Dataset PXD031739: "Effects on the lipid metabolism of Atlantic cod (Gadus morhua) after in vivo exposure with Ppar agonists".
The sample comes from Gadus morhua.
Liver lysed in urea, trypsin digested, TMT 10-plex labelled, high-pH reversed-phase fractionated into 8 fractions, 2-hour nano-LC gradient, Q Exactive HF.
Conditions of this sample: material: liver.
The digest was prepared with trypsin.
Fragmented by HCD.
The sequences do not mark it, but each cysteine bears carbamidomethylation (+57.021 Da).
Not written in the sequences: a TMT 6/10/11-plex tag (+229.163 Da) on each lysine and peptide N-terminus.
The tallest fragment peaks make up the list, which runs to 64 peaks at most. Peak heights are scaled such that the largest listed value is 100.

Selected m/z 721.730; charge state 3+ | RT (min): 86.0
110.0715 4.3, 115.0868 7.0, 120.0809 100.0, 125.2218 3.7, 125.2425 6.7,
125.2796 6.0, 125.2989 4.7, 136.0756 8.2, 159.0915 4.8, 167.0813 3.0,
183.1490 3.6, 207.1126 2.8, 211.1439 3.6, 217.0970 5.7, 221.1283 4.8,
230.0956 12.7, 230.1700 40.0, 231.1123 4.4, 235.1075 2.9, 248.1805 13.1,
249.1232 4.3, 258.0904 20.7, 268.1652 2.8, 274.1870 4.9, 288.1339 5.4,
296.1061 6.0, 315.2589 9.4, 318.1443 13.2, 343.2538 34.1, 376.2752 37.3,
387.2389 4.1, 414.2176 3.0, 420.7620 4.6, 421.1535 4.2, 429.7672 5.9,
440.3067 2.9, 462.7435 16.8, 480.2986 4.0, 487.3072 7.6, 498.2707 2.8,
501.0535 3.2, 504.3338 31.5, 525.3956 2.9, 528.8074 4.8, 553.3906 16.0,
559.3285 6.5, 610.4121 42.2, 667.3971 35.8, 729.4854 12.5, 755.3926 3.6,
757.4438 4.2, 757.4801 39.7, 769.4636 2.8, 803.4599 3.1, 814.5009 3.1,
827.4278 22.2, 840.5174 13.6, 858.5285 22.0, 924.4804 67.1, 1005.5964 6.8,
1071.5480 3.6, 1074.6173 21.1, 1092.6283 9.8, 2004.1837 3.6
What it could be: {"LPLGFTFSFPCYQK": 0.99}
Chemical formula: C99[13C]8H157N19[15N]2O24S | Calculated mass: 2162.1640 Da | Share of listed intensity explained: 83% | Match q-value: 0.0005 | Protein's organism: Gadus morhua | Residues whose order the peaks leave open: none
Fragment ions: 120.0809 imm. F; 136.0756 imm. Y; 183.1490 int PL-CO; 207.1126 int FS-CO; 211.1439 int PL; 217.0970 int FS-H2O; 221.1283 int FT-CO; 230.0956 int PC-CO; 230.1700 intact tag; 231.1123 int FT-H2O; 235.1075 int FS; 249.1232 int FT; 258.0904 int PC; 268.1652 int PLG; 315.2589 a(1)+; 343.2538 b(1)+; 376.2752 y(1)+; 414.2176 y(4)++; 421.1535 int PCY; 440.3067 b(2)+; 462.7435 y(5)++; 487.3072 y(2)-NH3+; 504.3338 y(2)+; 525.3956 a(3)+; 553.3906 b(3)+; 610.4121 b(4)+; 667.3971 y(3)+; 729.4854 a(5)+; 757.4801 b(5)+; 827.4278 y(4)+; 840.5174 b(6)-H2O+; 858.5285 b(6)+; 924.4804 y(5)+; 1005.5964 b(7)+; 1071.5480 y(6)+; 1074.6173 b(8)-H2O+; 1092.6283 b(8)+